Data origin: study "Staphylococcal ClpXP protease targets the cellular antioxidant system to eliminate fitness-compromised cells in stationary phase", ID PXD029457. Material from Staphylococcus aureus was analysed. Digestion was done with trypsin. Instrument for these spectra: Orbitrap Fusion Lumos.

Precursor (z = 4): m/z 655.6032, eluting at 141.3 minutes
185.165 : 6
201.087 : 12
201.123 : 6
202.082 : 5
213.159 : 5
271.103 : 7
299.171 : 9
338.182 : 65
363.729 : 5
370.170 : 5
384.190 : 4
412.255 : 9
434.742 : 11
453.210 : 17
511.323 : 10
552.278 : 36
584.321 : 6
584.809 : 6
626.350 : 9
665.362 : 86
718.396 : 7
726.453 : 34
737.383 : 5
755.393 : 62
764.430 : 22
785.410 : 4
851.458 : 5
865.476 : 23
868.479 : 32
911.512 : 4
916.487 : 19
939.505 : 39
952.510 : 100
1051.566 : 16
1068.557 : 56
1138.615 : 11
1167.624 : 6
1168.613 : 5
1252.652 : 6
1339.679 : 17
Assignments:
m/z 185.165: internal LV-CO
m/z 201.087: internal AE
m/z 201.123: internal LS
m/z 202.082: internal SN
m/z 213.159: internal LV
m/z 299.171: b2
m/z 338.182: y2
m/z 412.255: b3
m/z 434.742: b7^2+
m/z 453.210: y3
m/z 511.323: b4
m/z 552.278: y4
m/z 584.321: b10^2+
m/z 626.350: b5
m/z 665.362: y5
m/z 737.383: b6-H2O
m/z 755.393: b6
m/z 764.430: y6
m/z 851.458: b7-NH3
m/z 865.476: y7
m/z 868.479: b7
m/z 939.505: b8
m/z 952.510: y8
m/z 1068.557: b9
m/z 1138.615: y10
m/z 1167.624: b10
m/z 1252.652: y11
m/z 1339.679: y12
ID: K(+42.01)QLVDEIAEVLSNSVSTVIVDYR (45%); (+42.01)-KQLVDEIAEVLSNSVSTVIVDYR (45%)
The peaks do not settle the modification site.